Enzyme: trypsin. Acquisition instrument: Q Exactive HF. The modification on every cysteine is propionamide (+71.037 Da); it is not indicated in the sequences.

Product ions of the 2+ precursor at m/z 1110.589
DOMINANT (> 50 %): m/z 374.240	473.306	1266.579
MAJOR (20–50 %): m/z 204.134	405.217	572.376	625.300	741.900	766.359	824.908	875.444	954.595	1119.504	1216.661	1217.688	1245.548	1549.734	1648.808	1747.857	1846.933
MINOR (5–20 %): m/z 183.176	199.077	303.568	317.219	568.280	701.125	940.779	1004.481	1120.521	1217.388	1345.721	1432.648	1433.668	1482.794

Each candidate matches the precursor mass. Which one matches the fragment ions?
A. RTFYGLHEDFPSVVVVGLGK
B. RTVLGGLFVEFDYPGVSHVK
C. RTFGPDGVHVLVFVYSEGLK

It is A, RTFYGLHEDFPSVVVVGLGK.

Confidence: 99%
Matched peaks: 204.134 y2, 317.219 y3, 374.240 y4, 405.217 b3, 473.306 y5, 568.280 b4, 572.376 y6, 625.300 b5, 741.900 y14++, 766.359 b13-H2O++, 824.908 b14++, 875.444 b7, 954.595 y10, 1004.481 b8, 1119.504 b9, 1266.579 b10, 1345.721 y13, 1432.648 b12-H2O, 1433.668 b12-NH3, 1482.794 y14, 1549.734 b13, 1648.808 b14, 1747.857 b15, 1846.933 b16